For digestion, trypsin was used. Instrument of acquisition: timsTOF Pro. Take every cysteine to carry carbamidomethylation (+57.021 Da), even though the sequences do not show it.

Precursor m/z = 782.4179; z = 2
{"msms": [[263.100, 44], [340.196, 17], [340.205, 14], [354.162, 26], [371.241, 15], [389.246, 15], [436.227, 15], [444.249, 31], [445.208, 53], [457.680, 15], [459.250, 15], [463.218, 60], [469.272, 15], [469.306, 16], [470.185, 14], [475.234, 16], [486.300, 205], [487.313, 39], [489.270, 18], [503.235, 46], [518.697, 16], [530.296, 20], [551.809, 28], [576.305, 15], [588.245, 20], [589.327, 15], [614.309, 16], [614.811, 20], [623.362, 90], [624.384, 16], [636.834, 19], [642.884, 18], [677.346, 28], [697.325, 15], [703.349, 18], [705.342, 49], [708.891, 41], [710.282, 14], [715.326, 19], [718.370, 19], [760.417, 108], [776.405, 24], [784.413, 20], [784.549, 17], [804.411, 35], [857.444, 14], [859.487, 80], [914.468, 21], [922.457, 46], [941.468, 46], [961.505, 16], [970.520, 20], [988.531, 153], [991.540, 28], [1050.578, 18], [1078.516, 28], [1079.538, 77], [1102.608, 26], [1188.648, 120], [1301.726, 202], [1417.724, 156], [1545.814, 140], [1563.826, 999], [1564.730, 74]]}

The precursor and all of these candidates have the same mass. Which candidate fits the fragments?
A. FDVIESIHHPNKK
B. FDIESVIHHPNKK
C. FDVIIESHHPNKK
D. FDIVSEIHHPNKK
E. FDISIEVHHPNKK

E, FDISIEVHHPNKK. The counts of b and y ions that match are 11 for A, 12 for B, 11 for C, 12 for D and 17 for E.

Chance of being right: 99%
Assigned peaks: y3 = 389.246; y4 = 486.300; y5 = 623.362; y6 = 760.417; y7 = 859.487; y8 = 988.531; y10 = 1188.648; y11 = 1301.726; y12++ = 708.891; b2 = 263.100; b4 = 463.218; b5 = 576.305; b6 = 705.342; b7 = 804.411; b8 = 941.468; b9 = 1078.516; b12 = 1417.724; y3-H2O = 371.241; y4-NH3 = 469.272; y8-H2O = 970.520; b4-H2O = 445.208; a6 = 677.346; p = 1563.826; int(PNK) = 340.196; int(EVHH) = 503.235